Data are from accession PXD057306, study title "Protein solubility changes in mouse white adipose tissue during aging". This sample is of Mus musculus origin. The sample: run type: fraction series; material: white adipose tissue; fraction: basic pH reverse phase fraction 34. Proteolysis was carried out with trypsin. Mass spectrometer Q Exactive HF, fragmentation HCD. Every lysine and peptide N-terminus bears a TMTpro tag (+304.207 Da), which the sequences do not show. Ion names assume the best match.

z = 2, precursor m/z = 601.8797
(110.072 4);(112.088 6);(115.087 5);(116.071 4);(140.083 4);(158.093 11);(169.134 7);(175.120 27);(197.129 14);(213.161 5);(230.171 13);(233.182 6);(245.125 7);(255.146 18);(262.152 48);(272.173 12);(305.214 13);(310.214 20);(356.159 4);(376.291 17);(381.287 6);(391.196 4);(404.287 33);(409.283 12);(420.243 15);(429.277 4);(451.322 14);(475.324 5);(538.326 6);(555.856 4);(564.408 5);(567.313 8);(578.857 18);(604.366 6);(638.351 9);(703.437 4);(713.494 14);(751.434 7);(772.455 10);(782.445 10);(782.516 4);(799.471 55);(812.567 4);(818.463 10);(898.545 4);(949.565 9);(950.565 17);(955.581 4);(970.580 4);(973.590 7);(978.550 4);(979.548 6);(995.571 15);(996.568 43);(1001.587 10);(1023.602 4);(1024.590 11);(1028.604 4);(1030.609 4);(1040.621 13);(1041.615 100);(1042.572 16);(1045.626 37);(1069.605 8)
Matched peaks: 112.088 imm R-NH3, 158.093 y1-NH3, 175.120 y1, 245.125 y2-NH3, 262.152 y2, 305.214 tag ion, 310.214 internal PVL, 376.291 a1, 391.196 y3, 404.287 b1, 409.283 internal PVLV, 538.326 internal PVLVE, 713.494 b4, 782.445 y7-NH3, 799.471 y7, 812.567 b5
Shortlist:
#1 VPVLVESR, probability 99%
Theoretical neutral mass: 1201.7355 Da
Matched intensity: 34%
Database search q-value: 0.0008
Species: Mus musculus
Order not fixed by the main ion series: P2-L4